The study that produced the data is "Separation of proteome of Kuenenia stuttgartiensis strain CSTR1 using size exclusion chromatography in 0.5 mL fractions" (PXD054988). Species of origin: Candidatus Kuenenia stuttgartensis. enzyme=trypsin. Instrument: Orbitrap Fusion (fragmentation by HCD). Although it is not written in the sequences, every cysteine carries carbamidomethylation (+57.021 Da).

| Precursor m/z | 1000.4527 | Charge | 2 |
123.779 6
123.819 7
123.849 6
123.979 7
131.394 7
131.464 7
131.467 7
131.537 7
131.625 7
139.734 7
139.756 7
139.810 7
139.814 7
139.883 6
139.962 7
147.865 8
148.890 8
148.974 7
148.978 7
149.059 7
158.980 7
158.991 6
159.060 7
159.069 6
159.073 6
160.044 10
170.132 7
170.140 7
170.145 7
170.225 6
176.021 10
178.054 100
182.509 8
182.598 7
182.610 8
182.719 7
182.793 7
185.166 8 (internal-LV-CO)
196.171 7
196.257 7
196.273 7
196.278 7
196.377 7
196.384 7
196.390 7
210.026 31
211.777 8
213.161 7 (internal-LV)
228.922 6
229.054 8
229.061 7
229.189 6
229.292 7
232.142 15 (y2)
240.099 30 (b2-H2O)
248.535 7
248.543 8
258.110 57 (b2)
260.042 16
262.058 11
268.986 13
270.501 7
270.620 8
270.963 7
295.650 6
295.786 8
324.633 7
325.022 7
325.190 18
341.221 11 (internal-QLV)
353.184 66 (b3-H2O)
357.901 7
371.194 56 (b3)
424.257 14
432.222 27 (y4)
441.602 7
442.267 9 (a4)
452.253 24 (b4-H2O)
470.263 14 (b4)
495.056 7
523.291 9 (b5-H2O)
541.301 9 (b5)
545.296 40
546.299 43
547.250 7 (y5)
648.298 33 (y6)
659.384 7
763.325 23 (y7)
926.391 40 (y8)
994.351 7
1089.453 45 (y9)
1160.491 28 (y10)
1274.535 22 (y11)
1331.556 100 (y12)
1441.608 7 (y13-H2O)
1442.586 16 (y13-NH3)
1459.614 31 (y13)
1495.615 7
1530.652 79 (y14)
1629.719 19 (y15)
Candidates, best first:
  EQLVAQGNAYYDTDAEGR - 99%
Elemental formula: C84H126N24O33
Monoisotopic mass: 1998.8919 Da
Explained intensity: 52%
Backbone bonds with an ion: 14 of 17
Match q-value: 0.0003
Protein match: Glutamate--tRNA ligase (gltX, Q1PYI5)
Residues: 106-123
Organism: Kuenenia stuttgartiensis
Measured neutral mass: 1998.891 Da
Residues whose order the peaks leave open: E1-Q2, A15-E16, G17-R18